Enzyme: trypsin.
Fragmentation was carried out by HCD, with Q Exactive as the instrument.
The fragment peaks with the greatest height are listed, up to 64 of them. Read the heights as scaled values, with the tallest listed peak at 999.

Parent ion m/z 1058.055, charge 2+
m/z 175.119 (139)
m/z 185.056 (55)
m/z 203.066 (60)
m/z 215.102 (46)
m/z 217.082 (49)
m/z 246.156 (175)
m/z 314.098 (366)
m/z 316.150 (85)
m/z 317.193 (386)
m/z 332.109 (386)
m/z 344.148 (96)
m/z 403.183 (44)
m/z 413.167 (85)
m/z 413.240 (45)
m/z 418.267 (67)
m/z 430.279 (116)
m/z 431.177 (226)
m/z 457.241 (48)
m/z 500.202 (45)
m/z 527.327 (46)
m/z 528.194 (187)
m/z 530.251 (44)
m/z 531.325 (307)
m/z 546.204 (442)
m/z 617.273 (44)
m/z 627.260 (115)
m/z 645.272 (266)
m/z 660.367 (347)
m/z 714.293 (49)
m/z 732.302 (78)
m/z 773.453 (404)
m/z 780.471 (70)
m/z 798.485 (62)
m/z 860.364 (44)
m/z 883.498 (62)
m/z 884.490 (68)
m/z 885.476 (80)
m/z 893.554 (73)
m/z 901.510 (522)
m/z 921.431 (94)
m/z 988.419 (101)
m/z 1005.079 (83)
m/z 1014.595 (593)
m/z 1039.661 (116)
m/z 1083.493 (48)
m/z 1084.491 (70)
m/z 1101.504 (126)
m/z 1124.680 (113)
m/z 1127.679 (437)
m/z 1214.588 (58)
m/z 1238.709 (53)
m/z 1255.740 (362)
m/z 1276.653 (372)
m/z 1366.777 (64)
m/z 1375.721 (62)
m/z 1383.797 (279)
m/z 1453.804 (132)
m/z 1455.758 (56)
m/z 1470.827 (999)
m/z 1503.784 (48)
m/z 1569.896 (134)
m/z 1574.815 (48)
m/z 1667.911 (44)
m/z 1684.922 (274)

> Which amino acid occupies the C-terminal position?
R = arginine.

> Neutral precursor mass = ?
The value is 2114.095 Da, the product of (m/z − 1.00728) and 2.

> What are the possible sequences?
1. DSEVDVSQQLLQLETLAAR (0.99)

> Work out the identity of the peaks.
y1 (175.119), b2-H2O (185.056), b2 (203.066), VD internal (215.102), SE internal (217.082), y2 (246.156), b3-H2O (314.098), SEV internal (316.150), y3 (317.193), b3 (332.109), a4 (403.183), b4-H2O (413.167), y4 (430.279), b4 (431.177), SQQL internal (457.241), b5-H2O (528.194), y5 (531.325), b5 (546.204), a6 (617.273), b6-H2O (627.260), b6 (645.272), y6 (660.367), b7-H2O (714.293), b7 (732.302), y7 (773.453), b8 (860.364), y8-H2O (883.498), y8-NH3 (884.490), y8 (901.510), b9 (988.419), y9 (1014.595), b10-H2O (1083.493), b10 (1101.504), y10 (1127.679), b11 (1214.588), y11-NH3 (1238.709), y11 (1255.740), y12-NH3 (1366.777), y12 (1383.797), y13-NH3 (1453.804), y13 (1470.827), y14 (1569.896), y15 (1684.922)

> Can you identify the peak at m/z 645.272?
Peak at m/z 645.272, assigned b6: the first 6 residues (DSEVDV), charge 1+.

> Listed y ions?
y1, y2, y3, y4, y5, y6, y7, y8, y9, y10, y11, y12, y13, y14 and y15.

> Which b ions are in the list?
b2, b3, b4, b5, b6, b7, b8, b9, b10 and b11.

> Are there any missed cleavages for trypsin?
The peptide contains none.